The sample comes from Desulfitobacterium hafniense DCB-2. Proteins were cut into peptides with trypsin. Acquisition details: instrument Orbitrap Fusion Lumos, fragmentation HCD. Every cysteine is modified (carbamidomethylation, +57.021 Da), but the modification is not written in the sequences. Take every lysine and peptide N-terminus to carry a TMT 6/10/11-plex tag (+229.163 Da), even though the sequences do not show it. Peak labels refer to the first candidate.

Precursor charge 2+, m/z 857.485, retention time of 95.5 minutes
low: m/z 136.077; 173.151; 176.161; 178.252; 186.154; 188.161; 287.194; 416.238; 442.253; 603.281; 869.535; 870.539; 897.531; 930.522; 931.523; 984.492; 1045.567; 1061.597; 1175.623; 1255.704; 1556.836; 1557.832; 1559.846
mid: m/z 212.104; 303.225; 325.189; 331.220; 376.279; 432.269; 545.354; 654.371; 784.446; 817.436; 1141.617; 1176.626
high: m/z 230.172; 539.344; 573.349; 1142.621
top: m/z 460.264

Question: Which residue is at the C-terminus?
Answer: The residue is lysine (K).

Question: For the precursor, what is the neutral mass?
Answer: 1712.955 Da [(m/z − 1.00728) × 2].

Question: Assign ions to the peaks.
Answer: 376.279 (y1 +K); 539.344 (y2 +Y); 654.371 (y3 +D); 817.436 (y4 +Y); 930.522 (y5 +L); 1141.617 (y7 +PN); 331.220 (b1 +T); 460.264 (b2 +E); 573.349 (b3 +L); 784.446 (b5 +PN); 897.531 (b6 +L); 1175.623 (b8 +YD); 442.253 (b2-H2O); 303.225 (a1); 432.269 (a2); 545.354 (a3); 869.535 (a6); 212.104 (PN internal); 325.189 (LPN internal); 603.281 (PNLYD internal); 136.077 (Imm-Y); 230.172 (whole tag); 870.539 (a6 isotope)

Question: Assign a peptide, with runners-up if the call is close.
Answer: TELPNLYDYK
Conf.: confident, 99%
Other possibilities: none close

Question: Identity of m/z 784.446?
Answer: That's b5 at m/z 784.446, in other words the first 5 residues (TELPN), charge 1+.

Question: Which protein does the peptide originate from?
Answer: CoA-substrate-specific enzyme activase (Dhaf_2933, B8FYN3), residues 643 to 652.

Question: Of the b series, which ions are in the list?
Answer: b1, b2, b3, b5, b6 and b8.

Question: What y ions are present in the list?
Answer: y1, y2, y3, y4, y5 and y7.